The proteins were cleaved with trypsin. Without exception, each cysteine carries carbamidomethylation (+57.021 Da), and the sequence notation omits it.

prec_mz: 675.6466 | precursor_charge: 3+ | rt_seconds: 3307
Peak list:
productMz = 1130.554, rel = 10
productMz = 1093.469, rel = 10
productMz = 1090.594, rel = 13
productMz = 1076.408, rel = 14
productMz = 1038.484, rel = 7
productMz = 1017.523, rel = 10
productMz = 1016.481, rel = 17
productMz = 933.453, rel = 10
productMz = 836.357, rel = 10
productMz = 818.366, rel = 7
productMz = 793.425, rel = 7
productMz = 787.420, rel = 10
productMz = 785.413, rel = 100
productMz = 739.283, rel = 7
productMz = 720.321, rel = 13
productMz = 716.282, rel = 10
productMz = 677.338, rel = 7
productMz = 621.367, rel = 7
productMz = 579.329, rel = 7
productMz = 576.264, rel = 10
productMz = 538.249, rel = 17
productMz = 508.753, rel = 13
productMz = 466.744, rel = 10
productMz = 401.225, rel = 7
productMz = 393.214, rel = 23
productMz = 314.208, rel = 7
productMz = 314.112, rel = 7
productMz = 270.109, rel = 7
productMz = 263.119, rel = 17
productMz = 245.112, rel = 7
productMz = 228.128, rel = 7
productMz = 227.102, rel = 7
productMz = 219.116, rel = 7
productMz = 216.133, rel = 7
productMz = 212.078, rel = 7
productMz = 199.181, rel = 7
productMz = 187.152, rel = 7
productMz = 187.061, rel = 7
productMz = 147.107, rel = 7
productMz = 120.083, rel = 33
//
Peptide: FNAENMEVSAFPGDVEIR, probability 90%
Calculated monoisotopic mass: 2023.9309 Da; Cleavages seen: 5 of 17
Ion assignments:
120.083: Imm-F
219.116: internal AF
270.109: internal PGD
393.214: y7 2+
466.744: y8 2+
576.264: b5
785.413: y7
836.357: b7
1076.408: b10-NH3
1090.594: y10
1093.469: b10